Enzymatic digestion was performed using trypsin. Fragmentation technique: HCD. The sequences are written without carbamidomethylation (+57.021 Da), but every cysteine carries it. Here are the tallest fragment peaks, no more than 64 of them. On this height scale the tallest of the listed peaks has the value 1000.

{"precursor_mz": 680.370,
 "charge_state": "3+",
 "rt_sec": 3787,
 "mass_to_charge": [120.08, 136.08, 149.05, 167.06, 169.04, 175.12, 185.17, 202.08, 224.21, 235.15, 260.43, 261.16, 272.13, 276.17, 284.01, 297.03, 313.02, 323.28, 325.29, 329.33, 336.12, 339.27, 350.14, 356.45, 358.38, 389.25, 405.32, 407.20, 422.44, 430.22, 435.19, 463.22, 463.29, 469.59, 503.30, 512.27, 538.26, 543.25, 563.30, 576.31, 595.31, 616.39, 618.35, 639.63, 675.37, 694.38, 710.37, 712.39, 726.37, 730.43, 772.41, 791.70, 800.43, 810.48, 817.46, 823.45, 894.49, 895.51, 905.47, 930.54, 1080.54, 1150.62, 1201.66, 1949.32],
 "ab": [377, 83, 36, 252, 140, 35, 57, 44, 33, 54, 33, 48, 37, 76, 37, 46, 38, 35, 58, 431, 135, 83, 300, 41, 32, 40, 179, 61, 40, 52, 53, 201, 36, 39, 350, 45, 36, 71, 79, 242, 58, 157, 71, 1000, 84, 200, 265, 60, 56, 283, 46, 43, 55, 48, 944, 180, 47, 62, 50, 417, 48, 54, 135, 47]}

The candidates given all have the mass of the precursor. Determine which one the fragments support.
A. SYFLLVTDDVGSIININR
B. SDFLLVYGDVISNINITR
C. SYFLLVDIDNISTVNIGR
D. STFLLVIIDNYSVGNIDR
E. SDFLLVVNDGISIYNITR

Candidate B: SDFLLVYGDVISNINITR. Number of matched b and y ions: 1 for A, 13 for B, 2 for C, 1 for D and 8 for E.

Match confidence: 0.99
Assignments: immonium F (120.08), immonium Y (136.08), y1 (175.12), int. SN (202.08), int. FL (261.16), int. GDV (272.13), y2 (276.17), int. YGD (336.12), b3 (350.14), y3 (389.25), int. VYGD (435.19), b4 (463.22), y4 (503.30), b5 (576.31), y5 (616.39), b6 (675.37), y6 (730.43), y7-NH3 (800.43), y7 (817.46), y8 (930.54), y11 (1201.66)